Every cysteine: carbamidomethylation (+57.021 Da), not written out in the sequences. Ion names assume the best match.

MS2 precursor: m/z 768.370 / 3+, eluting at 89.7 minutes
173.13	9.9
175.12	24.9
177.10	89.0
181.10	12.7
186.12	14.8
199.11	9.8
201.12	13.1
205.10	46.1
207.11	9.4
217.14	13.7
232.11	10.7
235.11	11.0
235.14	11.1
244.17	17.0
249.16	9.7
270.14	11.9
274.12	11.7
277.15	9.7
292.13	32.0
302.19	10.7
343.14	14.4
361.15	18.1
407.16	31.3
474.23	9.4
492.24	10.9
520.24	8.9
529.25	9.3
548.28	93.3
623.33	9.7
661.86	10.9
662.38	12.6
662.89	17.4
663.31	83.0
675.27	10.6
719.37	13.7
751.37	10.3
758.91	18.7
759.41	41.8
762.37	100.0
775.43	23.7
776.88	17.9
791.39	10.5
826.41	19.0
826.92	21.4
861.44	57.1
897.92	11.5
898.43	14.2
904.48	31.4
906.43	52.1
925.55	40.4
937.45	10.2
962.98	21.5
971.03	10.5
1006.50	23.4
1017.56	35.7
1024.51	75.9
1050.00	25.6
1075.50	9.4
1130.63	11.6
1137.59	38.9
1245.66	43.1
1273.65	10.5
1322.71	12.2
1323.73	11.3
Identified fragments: {"y1": 175.12, "y5": 548.28, "y6": 663.31, "y7": 762.37, "y8": 861.44, "y9": 1024.51, "y10": 1137.59, "y12": 1322.71, "y12^2": 661.86, "y13^2": 719.37, "y14^2": 776.88, "y15^2": 826.41, "y16^2": 906.43, "y17^2": 962.98, "y18^2": 1006.50, "y19^2": 1050.00, "b2": 205.10, "b3": 292.13, "b5": 492.24, "b3-H2O": 274.12, "b4-H2O": 361.15, "b5-H2O": 474.23, "b17-H2O^2": 897.92, "a2": 177.10, "internal SL-CO": 173.13, "internal GK": 186.12, "internal SL": 201.12, "internal FS-CO": 207.11, "internal FS": 235.11, "internal IY-CO": 249.16, "internal IY": 277.15, "y15^2+i": 826.92, "b17-H2O^2+i": 898.43}
Top candidate: GFSSLCVDDGKIYVVDGQTSR - 99%
Mods: only the fixed ones
Formula: C98H155N27O35S
Calculated mass: 2302.0900 Da
Share of listed intensity explained: 66%
Cleavages seen: 15 of 20
Taxon: Nematostella vectensis
Observed mass: 2302.088 Da
Stretches of unproven order: G1-F2, G10-K11, G17-S20

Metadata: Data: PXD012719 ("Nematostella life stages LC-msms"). The sample originates from Nematostella vectensis. The sample was digested using trypsin. Instrument: Q Exactive, HCD.